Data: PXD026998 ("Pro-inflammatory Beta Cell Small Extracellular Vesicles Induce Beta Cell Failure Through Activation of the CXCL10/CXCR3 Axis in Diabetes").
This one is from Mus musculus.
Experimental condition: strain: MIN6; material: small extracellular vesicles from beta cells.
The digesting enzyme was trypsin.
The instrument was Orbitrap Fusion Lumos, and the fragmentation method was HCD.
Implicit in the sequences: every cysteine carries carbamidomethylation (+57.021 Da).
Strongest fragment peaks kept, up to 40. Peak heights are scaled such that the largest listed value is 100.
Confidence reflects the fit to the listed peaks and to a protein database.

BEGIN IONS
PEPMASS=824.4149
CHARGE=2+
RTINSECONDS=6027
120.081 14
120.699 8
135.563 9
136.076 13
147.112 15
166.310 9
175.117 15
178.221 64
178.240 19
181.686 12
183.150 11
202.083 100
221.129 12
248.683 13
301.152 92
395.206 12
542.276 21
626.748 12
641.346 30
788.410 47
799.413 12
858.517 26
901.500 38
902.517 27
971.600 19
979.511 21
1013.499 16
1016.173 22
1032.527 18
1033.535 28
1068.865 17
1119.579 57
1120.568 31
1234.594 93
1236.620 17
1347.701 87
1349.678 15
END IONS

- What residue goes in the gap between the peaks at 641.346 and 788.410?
  Observed difference: 147.064. Matching residue: phenylalanine (F). Residue mass: 147.068.

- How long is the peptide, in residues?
  14 amino acid residues.

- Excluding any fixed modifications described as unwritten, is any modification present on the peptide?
  None to report.

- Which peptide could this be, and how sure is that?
  SNVIDSMLFVFGYR
P(correct): 0.99
Lower-ranked matches: none

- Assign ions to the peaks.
  120.081 = Imm-F | 136.076 = Imm-Y | 175.117 = y1 | 202.083 = b2 | 301.152 = b3 | 395.206 = y3 | 542.276 = y4 | 641.346 = y5 | 788.410 = y6 | 901.500 = y7 | 1032.527 = y8 | 1119.579 = y9 | 1234.594 = y10 | 1236.620 = b11-NH3 | 1347.701 = y11

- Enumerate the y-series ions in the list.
  y1, y3, y4, y5, y6, y7, y8, y9, y10 and y11.